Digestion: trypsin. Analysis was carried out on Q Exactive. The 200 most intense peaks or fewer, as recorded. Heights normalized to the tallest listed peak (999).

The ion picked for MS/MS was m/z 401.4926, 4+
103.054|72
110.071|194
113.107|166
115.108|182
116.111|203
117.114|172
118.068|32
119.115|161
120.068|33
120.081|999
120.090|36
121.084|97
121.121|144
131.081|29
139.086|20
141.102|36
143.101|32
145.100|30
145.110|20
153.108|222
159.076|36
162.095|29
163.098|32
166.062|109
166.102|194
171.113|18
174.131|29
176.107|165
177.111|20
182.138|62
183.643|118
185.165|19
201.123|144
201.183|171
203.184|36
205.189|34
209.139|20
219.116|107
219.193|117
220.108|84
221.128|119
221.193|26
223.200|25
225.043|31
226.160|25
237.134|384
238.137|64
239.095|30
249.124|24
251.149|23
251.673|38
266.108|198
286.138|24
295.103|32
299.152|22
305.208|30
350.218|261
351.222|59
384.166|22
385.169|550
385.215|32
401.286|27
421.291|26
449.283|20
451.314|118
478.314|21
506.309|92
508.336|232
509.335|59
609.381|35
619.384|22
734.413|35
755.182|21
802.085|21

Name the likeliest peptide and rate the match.
  VHLVGIDIFTGK[iTRAQ8plex] (prob. 99%)

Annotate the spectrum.
110.071 is imm(H); 113.107 is reporter ion; 115.108 is reporter ion; 116.111 is reporter ion; 117.114 is reporter ion; 119.115 is reporter ion; 121.121 is reporter ion; 209.139 is a2; 226.160 is y1²⁺; 237.134 is b2; 238.137 is b2 M+1; 286.138 is int(GID); 305.208 is whole tag; 350.218 is b3; 351.222 is b3 M+1; 421.291 is a4; 449.283 is b4; 451.314 is y1; 506.309 is b5; 508.336 is y2; 509.335 is y2 M+1; 609.381 is y3; 619.384 is b6; 734.413 is b7

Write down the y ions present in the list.
y1, y2 and y3.

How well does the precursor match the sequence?
By calculation the m/z is 401.4935, which means an error of -2.2 ppm.

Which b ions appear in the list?
b2, b3, b4, b5, b6 and b7.